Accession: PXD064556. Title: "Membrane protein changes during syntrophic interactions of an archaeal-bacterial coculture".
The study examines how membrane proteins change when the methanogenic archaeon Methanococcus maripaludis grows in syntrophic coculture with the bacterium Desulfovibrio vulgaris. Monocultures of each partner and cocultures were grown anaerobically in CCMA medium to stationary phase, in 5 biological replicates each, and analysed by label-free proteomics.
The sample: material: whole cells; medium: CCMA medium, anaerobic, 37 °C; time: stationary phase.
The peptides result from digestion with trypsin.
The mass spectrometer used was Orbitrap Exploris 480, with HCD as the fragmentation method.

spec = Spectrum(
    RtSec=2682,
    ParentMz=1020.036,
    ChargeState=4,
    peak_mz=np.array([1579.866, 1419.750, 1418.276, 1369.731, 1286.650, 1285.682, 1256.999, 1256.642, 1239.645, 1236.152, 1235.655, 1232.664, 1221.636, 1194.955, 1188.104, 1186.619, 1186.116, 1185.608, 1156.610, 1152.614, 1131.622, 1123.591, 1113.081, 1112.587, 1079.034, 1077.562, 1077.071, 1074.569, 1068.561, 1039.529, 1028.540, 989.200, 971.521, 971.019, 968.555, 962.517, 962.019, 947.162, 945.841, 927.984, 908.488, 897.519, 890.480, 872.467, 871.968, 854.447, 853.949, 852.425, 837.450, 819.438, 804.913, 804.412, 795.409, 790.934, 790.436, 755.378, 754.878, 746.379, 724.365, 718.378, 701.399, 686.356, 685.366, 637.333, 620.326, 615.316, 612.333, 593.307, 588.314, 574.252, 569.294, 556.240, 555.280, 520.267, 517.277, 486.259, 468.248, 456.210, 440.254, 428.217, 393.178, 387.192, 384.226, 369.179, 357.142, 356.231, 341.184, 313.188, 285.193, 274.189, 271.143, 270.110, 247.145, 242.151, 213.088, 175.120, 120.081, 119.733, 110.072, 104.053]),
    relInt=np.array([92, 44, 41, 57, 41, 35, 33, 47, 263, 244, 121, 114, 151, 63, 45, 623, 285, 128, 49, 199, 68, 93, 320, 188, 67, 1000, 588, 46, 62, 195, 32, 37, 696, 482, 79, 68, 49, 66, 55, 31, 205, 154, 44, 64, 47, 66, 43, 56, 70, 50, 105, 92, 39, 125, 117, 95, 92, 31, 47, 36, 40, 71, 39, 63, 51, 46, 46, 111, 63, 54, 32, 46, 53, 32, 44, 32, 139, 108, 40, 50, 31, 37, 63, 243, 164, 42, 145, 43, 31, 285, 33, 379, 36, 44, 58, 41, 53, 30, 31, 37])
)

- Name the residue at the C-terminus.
  It is arginine (R).

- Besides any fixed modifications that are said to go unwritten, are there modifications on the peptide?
  No.

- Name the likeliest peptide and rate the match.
  EGLSHLSLAMLSPGDVVFAPDPTYPIHTYAPVIAGADVR
Match probability: 99%

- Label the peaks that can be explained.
  immonium M at 104.053 | immonium H at 110.072 | immonium F at 120.081 | y1 at 175.120 | int. PD at 213.088 | int. IAG at 242.151 | int. VF at 247.145 | int. PGD at 270.110 | y2 at 274.189 | int. IAGA at 313.188 | int. SPGD at 357.142 | b4-H2O at 369.179 | b4 at 387.192 | y9-H2O++ at 440.254 | int. PGDVV at 468.248 | y5 at 517.277 | b10++ at 520.267 | int. PDPTY at 574.252 | y6 at 588.314 | int. PGDVVF at 615.316 | b12++ at 620.326 | b6 at 637.333 | y13++ at 685.366 | y7 at 701.399 | y20+++ at 718.378 | b7 at 724.365 | b15++ at 754.878 | b15++ M+1 at 755.378 | y15++ at 790.436 | y15++ M+1 at 790.934 | b16-H2O++ at 795.409 | b16++ at 804.412 | b16++ M+1 at 804.913 | b8-H2O at 819.438 | b8 at 837.450 | b17++ at 853.949 | b17++ M+1 at 854.447 | y16++ at 871.968 | y16++ M+1 at 872.467 | b9-H2O at 890.480 | y9 at 897.519 | b9 at 908.488 | y18-H2O++ at 962.019 | y18-NH3++ at 962.517 | y10 at 968.555 | y18++ at 971.019 | y18++ M+1 at 971.521 | y19++ at 1028.540 | b10 at 1039.529 | y20++ at 1077.071 | y21++ at 1112.587 | y21++ M+1 at 1113.081 | y11 at 1131.622 | b11 at 1152.614 | y22++ at 1186.116 | y22++ M+1 at 1186.619 | b12-H2O at 1221.636 | y12 at 1232.664 | y23++ at 1235.655 | y23++ M+1 at 1236.152 | b12 at 1239.645 | y13 at 1369.731 | y15 at 1579.866

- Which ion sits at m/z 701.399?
  The m/z 701.399 peak is y7, meaning the last 7 residues (IAGADVR), charge 1+.

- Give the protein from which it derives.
  Aminotransferase (DVU_0891, Q72DN8, Nitratidesulfovibrio vulgaris), residues 105 to 143.

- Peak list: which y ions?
  y1, y2, y5, y6, y7, y9, y10, y11, y12, y13, y15, y16, y18, y19, y20, y21, y22 and y23.

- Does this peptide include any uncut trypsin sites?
  None.